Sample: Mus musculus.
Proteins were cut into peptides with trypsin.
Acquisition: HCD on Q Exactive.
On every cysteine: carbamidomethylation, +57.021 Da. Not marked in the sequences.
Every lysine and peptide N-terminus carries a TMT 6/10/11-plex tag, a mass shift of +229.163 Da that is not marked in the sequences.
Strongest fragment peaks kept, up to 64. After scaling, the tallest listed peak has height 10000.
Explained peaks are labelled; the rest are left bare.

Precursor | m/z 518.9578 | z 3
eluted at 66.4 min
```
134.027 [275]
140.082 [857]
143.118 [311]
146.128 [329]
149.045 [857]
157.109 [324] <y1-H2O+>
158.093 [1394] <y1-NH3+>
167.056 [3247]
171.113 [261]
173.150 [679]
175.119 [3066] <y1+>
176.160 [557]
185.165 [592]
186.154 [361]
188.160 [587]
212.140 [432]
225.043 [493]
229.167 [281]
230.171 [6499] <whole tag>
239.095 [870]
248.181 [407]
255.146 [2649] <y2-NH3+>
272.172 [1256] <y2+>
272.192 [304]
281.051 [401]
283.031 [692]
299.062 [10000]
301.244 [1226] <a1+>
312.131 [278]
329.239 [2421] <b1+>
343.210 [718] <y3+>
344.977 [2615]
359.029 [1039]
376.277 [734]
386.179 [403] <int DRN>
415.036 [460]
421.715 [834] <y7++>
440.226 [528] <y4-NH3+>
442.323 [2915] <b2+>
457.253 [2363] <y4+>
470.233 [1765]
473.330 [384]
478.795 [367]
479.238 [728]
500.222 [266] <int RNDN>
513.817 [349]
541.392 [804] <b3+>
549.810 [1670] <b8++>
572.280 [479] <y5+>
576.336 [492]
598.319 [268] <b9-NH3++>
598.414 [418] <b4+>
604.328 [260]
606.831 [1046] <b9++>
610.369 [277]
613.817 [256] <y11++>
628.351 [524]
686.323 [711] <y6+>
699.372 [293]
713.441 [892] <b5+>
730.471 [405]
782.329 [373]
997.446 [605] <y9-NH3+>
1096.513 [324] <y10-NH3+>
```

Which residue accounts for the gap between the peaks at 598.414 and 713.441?
The distance between the peaks is 115.027, which fits the residue mass of aspartate (D), 115.027.

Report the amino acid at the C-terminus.
Arginine [R].

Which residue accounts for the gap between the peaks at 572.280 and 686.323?
Observed difference: 114.043. Matching residue: asparagine (N). Residue mass: 114.043.

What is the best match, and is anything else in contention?
VLVGDRNDNAPR
Assignment confidence: 0.99
Lower-ranked matches: none

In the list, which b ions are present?
b1, b2, b3, b4, b5, b8 and b9.